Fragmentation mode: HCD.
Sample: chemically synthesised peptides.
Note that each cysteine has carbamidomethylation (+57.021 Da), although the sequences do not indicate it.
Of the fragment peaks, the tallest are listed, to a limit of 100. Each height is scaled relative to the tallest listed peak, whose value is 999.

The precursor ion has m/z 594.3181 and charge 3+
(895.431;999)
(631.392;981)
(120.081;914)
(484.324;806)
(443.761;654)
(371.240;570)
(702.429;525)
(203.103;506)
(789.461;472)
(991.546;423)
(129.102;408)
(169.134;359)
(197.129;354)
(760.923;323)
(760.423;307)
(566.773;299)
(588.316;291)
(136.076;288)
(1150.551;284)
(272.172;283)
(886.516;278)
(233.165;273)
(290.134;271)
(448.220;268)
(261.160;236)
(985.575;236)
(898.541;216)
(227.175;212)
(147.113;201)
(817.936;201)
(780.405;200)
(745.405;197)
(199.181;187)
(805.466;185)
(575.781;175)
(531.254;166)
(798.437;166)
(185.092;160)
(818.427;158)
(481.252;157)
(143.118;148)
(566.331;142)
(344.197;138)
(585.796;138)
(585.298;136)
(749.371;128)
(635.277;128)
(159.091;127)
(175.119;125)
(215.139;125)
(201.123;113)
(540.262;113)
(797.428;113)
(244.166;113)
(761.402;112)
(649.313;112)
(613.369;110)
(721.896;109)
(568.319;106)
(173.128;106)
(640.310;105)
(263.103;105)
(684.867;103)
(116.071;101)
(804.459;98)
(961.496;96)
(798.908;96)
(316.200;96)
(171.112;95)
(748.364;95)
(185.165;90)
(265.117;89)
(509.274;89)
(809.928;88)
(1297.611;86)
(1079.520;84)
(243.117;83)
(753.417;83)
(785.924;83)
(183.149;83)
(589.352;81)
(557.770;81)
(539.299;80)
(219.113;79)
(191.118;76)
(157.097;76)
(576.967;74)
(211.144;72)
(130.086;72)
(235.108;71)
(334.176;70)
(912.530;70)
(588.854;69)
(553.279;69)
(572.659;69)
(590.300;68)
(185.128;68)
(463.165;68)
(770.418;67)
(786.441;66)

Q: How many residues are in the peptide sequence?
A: Residues: 15.

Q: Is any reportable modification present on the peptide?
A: Modifications to report: none.

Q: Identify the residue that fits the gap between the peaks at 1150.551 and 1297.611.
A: Between the peaks lies a gap of 147.060, matching phenylalanine (F), for which the residue mass is 147.068.

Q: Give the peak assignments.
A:
895.431	b7
631.392	y5
120.081	immonium F
484.324	y4
443.761	y8^2+
371.240	y3
702.429	y6
789.461	y7
169.134	internal VP-CO
197.129	internal VP
566.773	b10-H2O^2+
588.316	precursor-H2O^3+
1150.551	b10
272.172	y2
886.516	y8
233.165	a2
448.220	b7^2+
261.160	b2
780.405	b6
575.781	b10^2+
531.254	b9-H2O^2+
185.092	internal PS
175.119	y1
540.262	b9^2+
649.313	b11^2+
640.310	b11-H2O^2+
263.103	internal FD
316.200	y5^2+
1297.611	b11
1079.520	b9
219.113	internal AF
191.118	internal AF-CO
157.097	internal PS-CO
235.108	internal SF

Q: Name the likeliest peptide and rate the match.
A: FLRESFDPSAFLVPR (99%)